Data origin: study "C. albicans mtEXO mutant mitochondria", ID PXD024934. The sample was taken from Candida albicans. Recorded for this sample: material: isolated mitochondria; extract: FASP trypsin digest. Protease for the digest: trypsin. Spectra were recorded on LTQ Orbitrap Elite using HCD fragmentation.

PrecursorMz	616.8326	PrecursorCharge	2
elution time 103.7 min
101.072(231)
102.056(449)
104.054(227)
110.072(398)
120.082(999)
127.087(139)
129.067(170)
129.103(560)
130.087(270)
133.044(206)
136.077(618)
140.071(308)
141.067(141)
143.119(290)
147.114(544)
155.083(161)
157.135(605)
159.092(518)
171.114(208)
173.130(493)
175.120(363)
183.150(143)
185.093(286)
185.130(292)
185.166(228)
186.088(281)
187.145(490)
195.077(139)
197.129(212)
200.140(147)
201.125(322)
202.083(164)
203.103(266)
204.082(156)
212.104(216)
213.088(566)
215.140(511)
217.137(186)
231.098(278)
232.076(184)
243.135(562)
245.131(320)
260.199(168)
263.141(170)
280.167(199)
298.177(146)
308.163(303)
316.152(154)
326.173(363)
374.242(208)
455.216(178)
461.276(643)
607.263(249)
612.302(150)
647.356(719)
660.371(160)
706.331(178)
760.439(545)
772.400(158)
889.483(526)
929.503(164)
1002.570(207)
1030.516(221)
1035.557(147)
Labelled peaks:
147.114  y1 +K
260.199  y2 +L
374.242  y3 +N
461.276  y4 +S
647.356  y5 +W
760.439  y6 +L
889.483  y7 +E
1002.570  y8 +I
231.098  b2 +ET
772.400  b6
129.103  y1-H2O
130.087  y1-NH3
213.088  b2-H2O
326.173  b3-H2O
455.216  b4-H2O
102.056  a1
203.103  a2
159.092  imm(W)
Putative peptide: ETIELWSNLK
Confidence: 99%
Lower-ranked matches: none
Modified residues: none
Chemical formula: C56H89N13O18
Share of listed intensity explained: 36%
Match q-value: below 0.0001
Protein: Pex11p (PEX11, A0A1D8PQD7)
Taxon: Candida albicans
Precursor neutral mass: 1231.651 Da